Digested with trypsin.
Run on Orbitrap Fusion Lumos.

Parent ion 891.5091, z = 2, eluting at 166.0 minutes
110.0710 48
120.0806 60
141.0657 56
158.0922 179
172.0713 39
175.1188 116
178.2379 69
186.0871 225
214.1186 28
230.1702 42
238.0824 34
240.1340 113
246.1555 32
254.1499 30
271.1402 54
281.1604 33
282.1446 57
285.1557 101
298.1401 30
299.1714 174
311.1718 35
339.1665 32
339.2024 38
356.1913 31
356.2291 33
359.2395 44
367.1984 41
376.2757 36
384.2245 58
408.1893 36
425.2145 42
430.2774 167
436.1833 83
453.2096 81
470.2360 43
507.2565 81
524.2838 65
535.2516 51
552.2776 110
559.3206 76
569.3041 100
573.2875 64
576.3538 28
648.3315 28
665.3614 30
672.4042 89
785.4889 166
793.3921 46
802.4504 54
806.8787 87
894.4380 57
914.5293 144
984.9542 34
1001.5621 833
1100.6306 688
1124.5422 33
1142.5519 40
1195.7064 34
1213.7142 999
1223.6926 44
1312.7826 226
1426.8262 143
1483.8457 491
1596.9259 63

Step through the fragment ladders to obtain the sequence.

The 2+ precursor at m/z 891.5091 corresponds to a neutral mass of 1781.004 Da.

Start at 19.018 (water plus a proton) and follow the y series from the C-terminus:
y1 175.1188: +156.1010 = R
y2 246.1555: +71.0367 = A
y3 359.2395: +113.0840 = L/I
y4 430.2774: +71.0379 = A
y5 559.3206: +129.0432 = E
y6 672.4042: +113.0836 = L/I
y7 785.4889: +113.0847 = L/I
y8 914.5293: +129.0404 = E
y9 1001.5621: +87.0328 = S
y10 1100.6306: +99.0685 = V
y11 1213.7142: +113.0836 = L/I
y12 1312.7826: +99.0684 = V
y13 1426.8262: +114.0436 = N
y14 1483.8457: +57.0195 = G
y15 1596.9259: +113.0802 = L/I
Last y ion to whole peptide (MH+): 185.09 = possibly A + N, or G + Q

From a start of one proton (1.007), the b ions read from the N-terminal end:
b2 186.0871: +185.0798 = possibly A + N, or G + Q
b3 299.1714: +113.0843 = L/I
b4 356.1913: +57.0199 = G
b5 470.2360: +114.0447 = N
b6 569.3041: +99.0681 = V
b(n) 1223.6926: +654.3885 = a gap, not read here

These singly charged ions give only part of the sequence: <gap 185.0798>LGNVLVSELLEALAR. L is written for L/I.

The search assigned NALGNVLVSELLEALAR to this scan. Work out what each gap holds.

NA weighs 185.080, for the gap of 185.0798.
Peptide mass: 1781.005 Da (calculated).

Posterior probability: 99%
Peak assignments:
- 158.0922: a2
- 172.0713: int. GN
- 175.1188: y1
- 186.0871: b2
- 214.1186: int. NV
- 246.1555: y2
- 271.1402: int. GNV
- 281.1604: b3-H2O
- 282.1446: b3-NH3
- 285.1557: int. LGN
- 299.1714: b3
- 339.1665: b4-NH3
- 356.1913: b4
- 359.2395: y3
- 384.2245: int. LGNV
- 430.2774: y4
- 453.2096: b5-NH3
- 470.2360: b5
- 552.2776: b6-NH3
- 559.3206: y5
- 569.3041: b6
- 665.3614: b7-NH3
- 672.4042: y6
- 785.4889: y7
- 914.5293: y8
- 1001.5621: y9
- 1100.6306: y10
- 1195.7064: y11-H2O
- 1213.7142: y11
- 1223.6926: b12
- 1312.7826: y12
- 1426.8262: y13
- 1483.8457: y14
- 1596.9259: y15